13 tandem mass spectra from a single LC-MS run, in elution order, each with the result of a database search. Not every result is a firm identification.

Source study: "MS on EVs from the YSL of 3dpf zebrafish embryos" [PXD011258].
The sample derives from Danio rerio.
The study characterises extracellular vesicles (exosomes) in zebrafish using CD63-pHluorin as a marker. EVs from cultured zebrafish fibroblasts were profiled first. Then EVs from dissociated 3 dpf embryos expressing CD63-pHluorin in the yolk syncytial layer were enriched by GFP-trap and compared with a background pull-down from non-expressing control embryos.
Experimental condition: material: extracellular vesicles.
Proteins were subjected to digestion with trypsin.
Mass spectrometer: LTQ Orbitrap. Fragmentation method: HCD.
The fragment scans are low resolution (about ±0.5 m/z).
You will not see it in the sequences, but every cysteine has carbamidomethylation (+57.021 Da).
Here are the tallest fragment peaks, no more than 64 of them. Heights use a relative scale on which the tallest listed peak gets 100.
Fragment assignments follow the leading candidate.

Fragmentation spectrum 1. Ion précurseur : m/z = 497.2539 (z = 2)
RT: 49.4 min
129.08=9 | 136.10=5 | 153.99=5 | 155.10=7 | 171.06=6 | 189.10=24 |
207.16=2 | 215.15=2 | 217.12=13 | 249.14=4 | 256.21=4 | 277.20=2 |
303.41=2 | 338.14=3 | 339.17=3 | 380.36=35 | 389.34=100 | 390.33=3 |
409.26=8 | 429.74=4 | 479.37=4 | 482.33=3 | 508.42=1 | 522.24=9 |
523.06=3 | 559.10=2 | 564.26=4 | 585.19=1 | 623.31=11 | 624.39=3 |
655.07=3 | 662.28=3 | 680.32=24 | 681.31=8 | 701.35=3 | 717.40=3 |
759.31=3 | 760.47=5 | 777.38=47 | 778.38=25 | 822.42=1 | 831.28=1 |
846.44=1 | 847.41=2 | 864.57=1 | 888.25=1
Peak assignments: {"389.34": "y7^2", "777.38": "y7", "380.36": "y7-H2O^2", "778.38": "y7 13C", "680.32": "y6", "189.10": "a2", "217.12": "b2", "623.31": "y5", "522.24": "y4", "409.26": "y3", "681.31": "y6 13C", "624.39": "y5 13C", "523.06": "y4 13C", "662.28": "y6-H2O", "759.31": "y7-H2O", "585.19": "b6"}
Candidates, best first:
1. SEPGTLSFR (confidence 99%)
Elemental formula: C43H68N12O15; Precursor error: +0.5 ppm; Backbone bonds with an ion: 5 of 8; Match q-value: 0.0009

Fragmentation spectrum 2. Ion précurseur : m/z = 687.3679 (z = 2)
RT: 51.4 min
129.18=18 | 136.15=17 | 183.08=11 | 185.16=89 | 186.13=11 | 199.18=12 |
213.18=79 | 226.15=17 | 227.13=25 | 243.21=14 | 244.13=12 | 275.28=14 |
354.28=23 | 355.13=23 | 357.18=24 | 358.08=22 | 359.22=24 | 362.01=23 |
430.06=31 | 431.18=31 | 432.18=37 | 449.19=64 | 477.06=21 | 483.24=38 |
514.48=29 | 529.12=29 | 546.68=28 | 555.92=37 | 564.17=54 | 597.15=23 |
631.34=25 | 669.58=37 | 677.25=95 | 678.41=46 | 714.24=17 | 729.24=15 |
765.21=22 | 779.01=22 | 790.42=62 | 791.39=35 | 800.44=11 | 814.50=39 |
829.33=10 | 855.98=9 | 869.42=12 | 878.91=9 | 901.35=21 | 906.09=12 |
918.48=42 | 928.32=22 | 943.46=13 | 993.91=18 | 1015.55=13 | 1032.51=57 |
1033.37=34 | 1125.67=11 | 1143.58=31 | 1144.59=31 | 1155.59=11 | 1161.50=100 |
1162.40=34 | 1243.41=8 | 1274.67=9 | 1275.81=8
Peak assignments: {"1161.50": "y10", "677.25": "y6", "185.16": "a2", "213.18": "b2", "449.19": "y4", "790.42": "y7", "1032.51": "y9", "564.17": "y5", "918.48": "y8", "432.18": "y4-NH3", "791.39": "y7 13C", "1162.40": "y10 13C", "1033.37": "y9 13C", "431.18": "y4-H2O", "275.28": "y2", "1274.67": "y11", "1275.81": "y11 13C"}
Candidates, best first:
1. VLENQLIDSSQK (confidence 99%)
Elemental formula: C58H100N16O22; Precursor error: +1.0 ppm; Backbone bonds with an ion: 9 of 11; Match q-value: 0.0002

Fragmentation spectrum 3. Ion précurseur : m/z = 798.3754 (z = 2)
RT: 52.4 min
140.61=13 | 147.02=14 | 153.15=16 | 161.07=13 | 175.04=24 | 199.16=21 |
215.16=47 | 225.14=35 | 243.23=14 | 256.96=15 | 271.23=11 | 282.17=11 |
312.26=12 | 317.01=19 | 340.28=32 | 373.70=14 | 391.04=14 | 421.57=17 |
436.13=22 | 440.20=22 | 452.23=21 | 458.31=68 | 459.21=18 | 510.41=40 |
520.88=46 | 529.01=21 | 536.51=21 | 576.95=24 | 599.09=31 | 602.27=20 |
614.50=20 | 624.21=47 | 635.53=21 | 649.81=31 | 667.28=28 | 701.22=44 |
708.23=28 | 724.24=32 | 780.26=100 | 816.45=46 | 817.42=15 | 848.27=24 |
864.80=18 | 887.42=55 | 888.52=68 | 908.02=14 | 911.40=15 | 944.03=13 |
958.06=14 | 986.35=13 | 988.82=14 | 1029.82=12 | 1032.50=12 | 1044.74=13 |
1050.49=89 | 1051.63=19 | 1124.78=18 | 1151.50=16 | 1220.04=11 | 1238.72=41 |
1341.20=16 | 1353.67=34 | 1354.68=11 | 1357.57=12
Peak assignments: {"780.26": "b7", "1050.49": "y9", "458.31": "y4", "887.42": "y8", "215.16": "a2", "816.45": "y7", "701.22": "y6", "1238.72": "y11", "225.14": "b2-H2O", "1353.67": "y12", "340.28": "b3-H2O", "440.20": "y4-H2O", "1051.63": "y9 13C", "459.21": "y4 13C", "1151.50": "y10", "817.42": "y7 13C", "243.23": "b2 or y2-NH3", "147.02": "y1", "1032.50": "y9-H2O", "1354.68": "y12 13C"}
Candidates, best first:
1. ELDSTYADQDPTLK (confidence 99%)
Elemental formula: C68H106N16O28; Precursor error: +0.0 ppm; Backbone bonds with an ion: 9 of 13; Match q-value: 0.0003

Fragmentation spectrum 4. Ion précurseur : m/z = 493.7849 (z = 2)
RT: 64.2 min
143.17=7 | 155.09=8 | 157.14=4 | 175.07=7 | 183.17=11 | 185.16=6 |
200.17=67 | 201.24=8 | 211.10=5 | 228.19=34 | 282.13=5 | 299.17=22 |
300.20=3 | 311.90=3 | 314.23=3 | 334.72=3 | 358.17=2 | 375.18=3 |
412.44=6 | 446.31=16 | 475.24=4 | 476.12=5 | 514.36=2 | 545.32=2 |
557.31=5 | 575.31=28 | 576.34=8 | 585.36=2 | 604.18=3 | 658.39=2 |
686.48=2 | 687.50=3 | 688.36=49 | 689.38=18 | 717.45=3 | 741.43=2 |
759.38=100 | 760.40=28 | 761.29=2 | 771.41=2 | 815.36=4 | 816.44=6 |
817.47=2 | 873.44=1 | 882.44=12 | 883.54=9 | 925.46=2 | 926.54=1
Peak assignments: {"759.38": "y7", "200.17": "a2", "688.36": "y6", "228.19": "b2", "760.40": "y7 13C", "575.31": "y5", "299.17": "b3", "689.38": "y6 13C", "446.31": "y4", "576.34": "y5 13C", "175.07": "y1", "282.13": "b3-NH3", "557.31": "y5-H2O", "211.10": "b2-NH3", "157.14": "y1-H2O", "375.18": "y3", "358.17": "y3-NH3", "741.43": "y7-H2O"}
Candidates, best first:
1. NLALEASLR (confidence 99%)
Elemental formula: C42H75N13O14; Precursor error: -0.4 ppm; Backbone bonds with an ion: 6 of 8; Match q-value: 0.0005

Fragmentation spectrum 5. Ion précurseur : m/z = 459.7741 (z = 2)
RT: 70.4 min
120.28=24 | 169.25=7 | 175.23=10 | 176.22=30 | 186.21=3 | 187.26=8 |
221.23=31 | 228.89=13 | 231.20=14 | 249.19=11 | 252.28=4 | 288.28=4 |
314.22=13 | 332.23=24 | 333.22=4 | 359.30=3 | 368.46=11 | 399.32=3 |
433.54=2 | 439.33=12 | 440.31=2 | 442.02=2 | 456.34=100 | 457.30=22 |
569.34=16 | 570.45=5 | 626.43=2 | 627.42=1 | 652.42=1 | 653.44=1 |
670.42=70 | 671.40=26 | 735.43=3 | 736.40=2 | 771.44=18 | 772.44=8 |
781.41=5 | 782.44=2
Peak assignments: {"456.34": "y4", "670.42": "y6", "221.23": "a2", "671.40": "y6 13C", "332.23": "b3-H2O", "457.30": "y4 13C", "771.44": "y7", "569.34": "y5", "231.20": "b2-H2O", "228.89": "y4^2", "439.33": "y4-NH3", "249.19": "b2", "175.23": "y1", "772.44": "y7 13C", "570.45": "y5 13C", "288.28": "y2", "359.30": "y3", "440.31": "y4-NH3 13C", "652.42": "y6-H2O"}
Candidates, best first:
1. FTTIPALR (confidence 99%)
Elemental formula: C43H71N11O11; Precursor error: +0.2 ppm; Backbone bonds with an ion: 7 of 7; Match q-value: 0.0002

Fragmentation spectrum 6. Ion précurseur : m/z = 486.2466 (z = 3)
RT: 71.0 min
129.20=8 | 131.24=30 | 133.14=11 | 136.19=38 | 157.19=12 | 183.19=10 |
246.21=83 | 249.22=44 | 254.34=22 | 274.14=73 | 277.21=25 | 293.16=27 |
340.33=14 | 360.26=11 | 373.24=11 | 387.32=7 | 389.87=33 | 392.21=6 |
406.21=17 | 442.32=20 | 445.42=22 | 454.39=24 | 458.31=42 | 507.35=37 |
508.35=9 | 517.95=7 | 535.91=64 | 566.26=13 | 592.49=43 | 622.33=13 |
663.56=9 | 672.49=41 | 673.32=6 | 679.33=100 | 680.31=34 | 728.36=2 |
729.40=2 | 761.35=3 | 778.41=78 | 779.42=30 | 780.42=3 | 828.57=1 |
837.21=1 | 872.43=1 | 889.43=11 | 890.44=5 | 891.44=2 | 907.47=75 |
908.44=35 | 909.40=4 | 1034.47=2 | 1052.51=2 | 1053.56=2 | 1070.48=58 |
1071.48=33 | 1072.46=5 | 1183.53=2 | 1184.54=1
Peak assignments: {"679.33": "y6 or b5", "246.21": "a2", "778.41": "y7 or b6", "907.47": "y8", "274.14": "b2", "535.91": "y9^2", "1070.48": "y9", "592.49": "y10^2", "672.49": "y11^2", "136.19": "Imm-Y", "507.35": "y4", "908.44": "y8 13C", "1071.48": "y9 13C", "389.87": "y7^2 or b6^2", "454.39": "y8^2", "254.34": "y4^2 or y7-H2O^3", "445.42": "y8-H2O^2", "340.33": "y6^2", "622.33": "y5", "157.19": "y1-H2O", "889.43": "y8-H2O", "360.26": "y3", "663.56": "y11-H2O^2", "508.35": "y4 13C", "387.32": "b3", "1052.51": "y9-H2O", "1183.53": "y10", "1184.54": "y10 13C"}
Candidates, best first:
1. ICLYEVGDFKGR (confidence 99%)
Elemental formula: C65H101N17O19S; Precursor error: -0.0 ppm; Backbone bonds with an ion: 8 of 11; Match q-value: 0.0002

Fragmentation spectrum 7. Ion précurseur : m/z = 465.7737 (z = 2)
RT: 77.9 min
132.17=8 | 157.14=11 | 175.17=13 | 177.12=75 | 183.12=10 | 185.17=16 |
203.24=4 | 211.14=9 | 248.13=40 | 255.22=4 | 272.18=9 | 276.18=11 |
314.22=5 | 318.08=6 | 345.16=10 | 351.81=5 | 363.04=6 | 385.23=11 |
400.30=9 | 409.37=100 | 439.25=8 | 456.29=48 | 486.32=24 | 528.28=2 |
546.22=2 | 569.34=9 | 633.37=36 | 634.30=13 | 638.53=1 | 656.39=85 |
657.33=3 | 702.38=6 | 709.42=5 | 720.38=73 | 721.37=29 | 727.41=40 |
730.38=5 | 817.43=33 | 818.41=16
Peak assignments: {"409.37": "y7^2", "720.38": "y6", "456.29": "precursor-H2O^2", "633.37": "y5", "817.43": "y7", "721.37": "y6 13C", "486.32": "y4", "818.41": "y7 13C", "175.17": "y1", "634.30": "y5 13C", "157.14": "y1-H2O", "385.23": "y3", "183.12": "a2", "272.18": "y2", "400.30": "y7-H2O^2", "211.14": "b2", "702.38": "y6-H2O", "351.81": "y6-H2O^2", "255.22": "y2-NH3", "528.28": "b5-H2O", "546.22": "b5"}
Candidates, best first:
1. IPSFTIPR (confidence 99%)
Elemental formula: C44H71N11O11; Precursor error: -0.6 ppm; Backbone bonds with an ion: 7 of 7; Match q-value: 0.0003

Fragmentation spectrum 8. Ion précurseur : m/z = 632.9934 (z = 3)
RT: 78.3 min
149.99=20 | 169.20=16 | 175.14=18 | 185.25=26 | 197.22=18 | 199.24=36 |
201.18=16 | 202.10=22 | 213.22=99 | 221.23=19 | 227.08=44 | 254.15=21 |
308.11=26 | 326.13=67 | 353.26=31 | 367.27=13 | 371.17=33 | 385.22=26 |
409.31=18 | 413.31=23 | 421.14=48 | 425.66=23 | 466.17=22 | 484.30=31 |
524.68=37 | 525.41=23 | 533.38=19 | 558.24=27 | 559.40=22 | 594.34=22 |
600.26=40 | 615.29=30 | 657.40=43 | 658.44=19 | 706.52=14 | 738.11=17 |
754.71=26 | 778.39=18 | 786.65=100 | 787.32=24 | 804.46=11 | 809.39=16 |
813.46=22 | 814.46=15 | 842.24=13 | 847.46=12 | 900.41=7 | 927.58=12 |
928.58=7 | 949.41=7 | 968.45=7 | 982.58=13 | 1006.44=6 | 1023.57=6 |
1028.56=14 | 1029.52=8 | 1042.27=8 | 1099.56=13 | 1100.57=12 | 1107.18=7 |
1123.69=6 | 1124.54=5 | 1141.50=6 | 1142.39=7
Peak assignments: {"786.65": "y14^2", "326.13": "b3", "421.14": "y3", "657.40": "y5", "600.26": "y16^3", "524.68": "y14^3", "558.24": "y4", "308.11": "b3-H2O", "813.46": "y7", "658.44": "y5 13C", "175.14": "y1", "197.22": "b2", "738.11": "y13^2", "169.20": "a2", "1028.56": "y9", "1099.56": "y10", "367.27": "y10^3", "927.58": "y8", "1029.52": "y9 13C", "928.58": "y8 13C", "1141.50": "b11"}
Candidates, best first:
1. VPEPDIM[Oxidation]ATNGVVHFVR (confidence 99%)
Elemental formula: C84H133N23O25S; Precursor error: +1.1 ppm; Backbone bonds with an ion: 13 of 16; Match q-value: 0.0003

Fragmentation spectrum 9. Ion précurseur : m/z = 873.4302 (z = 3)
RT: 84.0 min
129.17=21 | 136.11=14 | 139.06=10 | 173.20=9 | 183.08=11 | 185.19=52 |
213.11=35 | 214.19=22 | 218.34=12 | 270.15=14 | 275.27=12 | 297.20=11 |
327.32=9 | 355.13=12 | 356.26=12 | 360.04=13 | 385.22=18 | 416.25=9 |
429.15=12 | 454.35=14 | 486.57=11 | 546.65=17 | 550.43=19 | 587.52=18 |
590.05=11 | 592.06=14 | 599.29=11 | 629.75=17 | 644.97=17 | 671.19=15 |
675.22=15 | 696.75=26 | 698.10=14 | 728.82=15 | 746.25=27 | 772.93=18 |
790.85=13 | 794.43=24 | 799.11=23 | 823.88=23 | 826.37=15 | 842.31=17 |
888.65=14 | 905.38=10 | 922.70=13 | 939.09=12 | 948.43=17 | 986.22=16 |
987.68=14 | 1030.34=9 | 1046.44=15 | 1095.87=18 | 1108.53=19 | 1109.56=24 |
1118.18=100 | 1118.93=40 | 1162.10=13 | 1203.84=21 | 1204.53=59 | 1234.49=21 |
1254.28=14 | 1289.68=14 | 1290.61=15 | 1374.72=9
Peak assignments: {"185.19": "a2", "213.11": "b2", "794.43": "y6", "1203.84": "y21^2", "550.43": "y4", "385.22": "b4", "270.15": "b3", "1289.68": "y11", "275.27": "y2"}
Candidates, best first:
1. IVGDPFDLNTEQGPQVNEDQFKK (confidence 90%)
Elemental formula: C115H176N30O40; Precursor error: +1.1 ppm; Backbone bonds with an ion: 7 of 22; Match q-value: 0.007

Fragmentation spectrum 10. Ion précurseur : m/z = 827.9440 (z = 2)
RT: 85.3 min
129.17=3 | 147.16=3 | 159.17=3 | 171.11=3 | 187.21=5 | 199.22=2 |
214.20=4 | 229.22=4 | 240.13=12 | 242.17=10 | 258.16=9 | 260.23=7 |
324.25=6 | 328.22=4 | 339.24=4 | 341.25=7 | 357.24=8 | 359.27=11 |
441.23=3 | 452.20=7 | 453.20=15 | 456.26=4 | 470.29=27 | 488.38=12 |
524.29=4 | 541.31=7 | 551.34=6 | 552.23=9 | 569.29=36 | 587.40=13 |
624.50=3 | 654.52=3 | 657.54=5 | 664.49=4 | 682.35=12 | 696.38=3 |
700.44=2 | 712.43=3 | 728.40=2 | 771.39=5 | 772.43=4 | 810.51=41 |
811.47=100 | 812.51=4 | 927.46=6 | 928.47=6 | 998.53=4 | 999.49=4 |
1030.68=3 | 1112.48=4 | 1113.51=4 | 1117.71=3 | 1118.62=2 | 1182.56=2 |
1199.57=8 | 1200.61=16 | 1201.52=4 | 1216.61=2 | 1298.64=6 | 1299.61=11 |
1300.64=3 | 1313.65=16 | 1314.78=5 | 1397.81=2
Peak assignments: {"240.13": "b3-H2O", "258.16": "b3", "1199.57": "y11", "357.24": "b4", "927.46": "y8", "1298.64": "y12", "771.39": "y6", "456.26": "b5", "998.53": "y9", "1112.48": "y10", "339.24": "b4-H2O", "147.16": "y1", "159.17": "b2", "129.17": "y1-H2O", "1397.81": "y13", "700.44": "a8", "728.40": "b8", "1182.56": "y11-NH3", "1216.61": "b13-NH3"}
Candidates, best first:
1. ASVVVSNAGVFTTFQK (confidence 90%)
Elemental formula: C75H119N19O23; Precursor error: +0.5 ppm; Backbone bonds with an ion: 9 of 15; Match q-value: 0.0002

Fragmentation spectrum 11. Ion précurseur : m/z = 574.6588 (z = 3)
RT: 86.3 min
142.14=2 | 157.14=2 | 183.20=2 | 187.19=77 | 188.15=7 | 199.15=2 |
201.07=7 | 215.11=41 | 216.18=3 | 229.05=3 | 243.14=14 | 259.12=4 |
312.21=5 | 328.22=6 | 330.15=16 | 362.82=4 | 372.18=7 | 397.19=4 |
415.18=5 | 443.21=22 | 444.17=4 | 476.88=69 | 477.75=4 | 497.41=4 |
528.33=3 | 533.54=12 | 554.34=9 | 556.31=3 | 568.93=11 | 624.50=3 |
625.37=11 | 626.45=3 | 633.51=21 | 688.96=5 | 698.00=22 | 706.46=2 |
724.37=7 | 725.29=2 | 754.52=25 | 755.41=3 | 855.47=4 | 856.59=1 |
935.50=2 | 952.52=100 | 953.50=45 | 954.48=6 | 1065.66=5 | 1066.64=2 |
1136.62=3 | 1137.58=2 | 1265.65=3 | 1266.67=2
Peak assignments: {"952.52": "y8", "476.88": "y8^2", "953.50": "y8 13C", "698.00": "b13-H2O^2", "443.21": "a4", "328.22": "y5^2", "397.19": "b3-NH3", "1136.62": "y10", "1137.58": "y10 13C"}
Candidates, best first:
1. REKGDLALALMITYK (confidence 40%)
2. SQRAGLQFPVGRIHR (confidence 5%)
3. something else (confidence 55%)
Another sequence also explains some of the peaks.

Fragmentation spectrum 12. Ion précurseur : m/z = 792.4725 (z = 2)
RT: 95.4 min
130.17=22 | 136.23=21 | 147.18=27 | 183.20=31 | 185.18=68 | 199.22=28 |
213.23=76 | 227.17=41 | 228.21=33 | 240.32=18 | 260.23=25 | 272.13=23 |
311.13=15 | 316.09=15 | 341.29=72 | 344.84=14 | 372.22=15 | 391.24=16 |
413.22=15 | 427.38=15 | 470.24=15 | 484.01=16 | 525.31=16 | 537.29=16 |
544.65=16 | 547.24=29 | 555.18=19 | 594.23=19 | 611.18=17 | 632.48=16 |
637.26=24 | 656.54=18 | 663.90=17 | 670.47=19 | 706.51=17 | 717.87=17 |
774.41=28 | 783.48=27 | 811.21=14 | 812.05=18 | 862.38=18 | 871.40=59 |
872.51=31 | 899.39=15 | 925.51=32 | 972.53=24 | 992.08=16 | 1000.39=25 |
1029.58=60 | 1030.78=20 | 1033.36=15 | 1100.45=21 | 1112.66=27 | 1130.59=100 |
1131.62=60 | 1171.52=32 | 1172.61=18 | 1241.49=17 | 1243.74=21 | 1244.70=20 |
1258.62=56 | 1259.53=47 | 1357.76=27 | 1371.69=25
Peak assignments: {"1130.59": "y11", "341.29": "b3 or y3-H2O", "1029.58": "y10", "1131.62": "y11 13C", "871.40": "y8", "227.17": "b2", "872.51": "y8 13C", "199.22": "a2", "774.41": "y7", "1357.76": "y13", "783.48": "precursor-H2O^2", "1112.66": "b11 or y11-H2O", "147.18": "y1", "260.23": "y2", "972.53": "y9", "130.17": "y1-NH3", "1243.74": "y12", "1244.70": "y12 13C", "537.29": "b5-H2O"}
Candidates, best first:
1. ILNLTGTPNSTLVLK (confidence 99%)
Elemental formula: C71H126N18O22; Precursor error: +0.7 ppm; Backbone bonds with an ion: 9 of 14; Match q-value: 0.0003

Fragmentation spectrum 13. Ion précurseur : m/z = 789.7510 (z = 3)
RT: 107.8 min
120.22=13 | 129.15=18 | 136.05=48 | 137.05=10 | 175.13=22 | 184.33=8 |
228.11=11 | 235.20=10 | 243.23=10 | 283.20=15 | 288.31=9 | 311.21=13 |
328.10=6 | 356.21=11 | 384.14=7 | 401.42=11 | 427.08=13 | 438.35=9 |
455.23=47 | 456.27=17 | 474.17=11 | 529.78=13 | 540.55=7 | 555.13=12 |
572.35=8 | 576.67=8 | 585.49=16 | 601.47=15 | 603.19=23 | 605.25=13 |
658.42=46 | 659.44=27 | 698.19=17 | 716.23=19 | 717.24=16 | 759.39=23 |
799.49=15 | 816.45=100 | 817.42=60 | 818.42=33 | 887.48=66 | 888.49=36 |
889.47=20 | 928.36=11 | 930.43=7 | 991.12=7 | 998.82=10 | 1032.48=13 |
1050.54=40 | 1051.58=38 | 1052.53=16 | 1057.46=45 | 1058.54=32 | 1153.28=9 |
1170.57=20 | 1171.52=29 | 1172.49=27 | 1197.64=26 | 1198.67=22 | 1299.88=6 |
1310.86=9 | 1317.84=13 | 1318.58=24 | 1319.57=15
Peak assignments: {"816.45": "y8", "887.48": "y9", "817.42": "y8 13C", "136.05": "Imm-Y", "455.23": "b4", "658.42": "y6", "1057.46": "b9", "1050.54": "y10", "888.49": "y9 13C", "1058.54": "b9 13C", "1197.64": "y11", "759.39": "y7", "1198.67": "y11 13C", "175.13": "y1", "1170.57": "b10", "456.27": "b4 13C", "601.47": "y5", "799.49": "b7 or y8-NH3", "356.21": "b3", "228.11": "b2", "928.36": "b8", "288.31": "y2", "1310.86": "y12", "384.14": "y3-NH3", "328.10": "a3"}
Candidates, best first:
1. KVQVPSCEEIFYAGTGSLLLR (confidence 99%)
Elemental formula: C106H171N27O32S; Precursor error: +0.3 ppm; Backbone bonds with an ion: 14 of 20; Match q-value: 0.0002